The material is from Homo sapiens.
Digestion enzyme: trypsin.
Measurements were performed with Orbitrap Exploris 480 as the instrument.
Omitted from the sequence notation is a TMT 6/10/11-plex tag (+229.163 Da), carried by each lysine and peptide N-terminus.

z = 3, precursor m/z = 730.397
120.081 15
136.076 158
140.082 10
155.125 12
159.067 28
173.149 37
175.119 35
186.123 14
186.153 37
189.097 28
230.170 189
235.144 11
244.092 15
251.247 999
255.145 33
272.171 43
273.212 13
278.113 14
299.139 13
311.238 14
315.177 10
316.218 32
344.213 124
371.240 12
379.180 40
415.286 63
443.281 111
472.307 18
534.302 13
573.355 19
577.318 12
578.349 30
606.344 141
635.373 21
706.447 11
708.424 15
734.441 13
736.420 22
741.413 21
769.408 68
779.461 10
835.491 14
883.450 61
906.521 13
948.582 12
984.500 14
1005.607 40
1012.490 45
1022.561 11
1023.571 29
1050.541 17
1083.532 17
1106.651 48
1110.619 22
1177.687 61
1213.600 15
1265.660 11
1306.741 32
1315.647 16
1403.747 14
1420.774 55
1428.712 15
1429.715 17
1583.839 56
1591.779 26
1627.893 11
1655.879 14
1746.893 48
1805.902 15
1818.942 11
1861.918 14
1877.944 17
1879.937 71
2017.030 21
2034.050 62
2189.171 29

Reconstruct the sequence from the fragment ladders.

The precursor is at m/z 730.397, its charge is 3+, and its neutral mass is 2188.169 Da.

y-ion ladder, read starting at the C-terminus, from H2O plus a proton (19.018):
y1 175.119: +156.101 = R
y2 272.171: +97.052 = P
y3 371.240: +99.069 = V
y4 534.302: +163.062 = Y
y6 948.582: +414.280 = possibly G + K(+229.16)
y7 1005.607: +57.025 = G
y8 1106.651: +101.044 = T
y9 1177.687: +71.036 = A
y10 1306.741: +129.054 = E
y11 1420.774: +114.033 = N
y12 1583.839: +163.065 = Y
y13 1746.893: +163.054 = Y
Intact peptide (MH+) less the final y ion: 442.28 = possibly G + R, or N + V, after taking off the terminal +229.16

b ions read from the N-terminal end; the starting point is a proton (1.007):
b1 344.213: +343.206 = N with the terminal +229.16
b2 443.281: +99.068 = V
b3 606.344: +163.063 = Y
b4 769.408: +163.064 = Y
b5 883.450: +114.042 = N
b6 1012.490: +129.040 = E
b7 1083.532: +71.042 = A
b? 1655.879: +572.347 = an unassigned stretch
b? 1818.942: +163.063 = Y
Last b -> MH+ - H2O (whole peptide): 352.22 = an unassigned stretch

Sequence with mass gaps: NVYYNEATG<414.280>YVPR.

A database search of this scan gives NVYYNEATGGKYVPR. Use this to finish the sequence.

Gap 414.280 -> GK(tmt) (414.279)
Total: 2188.168 Da calculated, 2188.169 Da from the precursor.

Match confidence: 99%
Assigned peaks: whole tag at 230.170, Imm-Y at 136.076, b(3) at 606.344, b(1) at 344.213, b(2) at 443.281, b(4) at 769.408, a(2) at 415.286, b(5) at 883.450, y(9) at 1177.687, y(12) at 1583.839, y(11) at 1420.774, y(8) at 1106.651, y(13) at 1746.893, b(6) at 1012.490, y(2) at 272.171, y(7) at 1005.607, y(1) at 175.119, y(2)-NH3 at 255.145, y(10) at 1306.741, a(1) at 316.218, a(3) at 578.349, precursor at 2189.171, internal GGKY at 635.373, a(4) at 741.413, internal TGGK at 573.355, internal GGK at 472.307, b(7) at 1083.532, b(11) at 1655.879, y(11)-NH3 at 1403.747, y(3)²⁺ at 186.123, a(6) at 984.500, y(4) at 534.302, y(3) at 371.240, y(6) at 948.582, a(11) at 1627.893, b(12) at 1818.942